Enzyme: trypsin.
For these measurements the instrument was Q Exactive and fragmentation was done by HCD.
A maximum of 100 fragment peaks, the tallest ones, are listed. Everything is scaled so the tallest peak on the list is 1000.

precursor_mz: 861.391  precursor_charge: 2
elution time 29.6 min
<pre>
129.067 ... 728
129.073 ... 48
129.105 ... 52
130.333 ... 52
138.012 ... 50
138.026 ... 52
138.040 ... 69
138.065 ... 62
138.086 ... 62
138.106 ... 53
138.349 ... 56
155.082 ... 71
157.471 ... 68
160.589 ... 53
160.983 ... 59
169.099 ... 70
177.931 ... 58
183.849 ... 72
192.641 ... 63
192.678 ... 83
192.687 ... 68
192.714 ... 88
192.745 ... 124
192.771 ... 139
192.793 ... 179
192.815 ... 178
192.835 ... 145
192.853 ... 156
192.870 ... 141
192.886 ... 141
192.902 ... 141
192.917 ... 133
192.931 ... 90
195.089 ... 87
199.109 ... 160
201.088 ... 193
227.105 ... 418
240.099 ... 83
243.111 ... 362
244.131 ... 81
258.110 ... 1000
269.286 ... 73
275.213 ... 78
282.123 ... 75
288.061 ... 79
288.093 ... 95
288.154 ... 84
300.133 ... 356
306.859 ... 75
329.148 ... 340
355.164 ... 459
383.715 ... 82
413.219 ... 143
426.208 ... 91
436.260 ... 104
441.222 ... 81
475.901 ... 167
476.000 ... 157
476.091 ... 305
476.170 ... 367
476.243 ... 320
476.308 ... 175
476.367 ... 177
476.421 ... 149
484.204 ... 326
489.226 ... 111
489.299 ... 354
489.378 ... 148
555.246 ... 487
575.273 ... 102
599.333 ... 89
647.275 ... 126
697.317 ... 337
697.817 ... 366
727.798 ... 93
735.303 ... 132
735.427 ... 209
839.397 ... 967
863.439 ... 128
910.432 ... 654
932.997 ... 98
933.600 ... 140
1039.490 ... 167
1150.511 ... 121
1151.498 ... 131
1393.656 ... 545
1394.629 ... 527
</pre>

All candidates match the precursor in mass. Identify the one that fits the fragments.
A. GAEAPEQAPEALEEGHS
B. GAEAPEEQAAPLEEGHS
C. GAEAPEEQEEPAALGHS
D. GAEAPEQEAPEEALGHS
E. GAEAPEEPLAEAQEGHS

D: GAEAPEQEAPEEALGHS. In terms of matched b and y ions, the counts are 8 for A, 9 for B, 9 for C, 11 for D and 7 for E.

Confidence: 99%
Labelled peaks: y2 = 243.11, y3 = 300.13, y4 = 413.22, y8 = 839.40, y9 = 910.43, y10 = 1039.49, y13 = 1393.66, y13²⁺ = 697.32, b2 = 129.07, b3 = 258.11, b4 = 329.15, b5 = 426.21, b6 = 555.25, y3-H2O = 282.12, y11-NH3 = 1150.51, y11-H2O²⁺ = 575.27, b3-H2O = 240.10, int(PEQ) = 355.16, y13²⁺ 13C = 697.82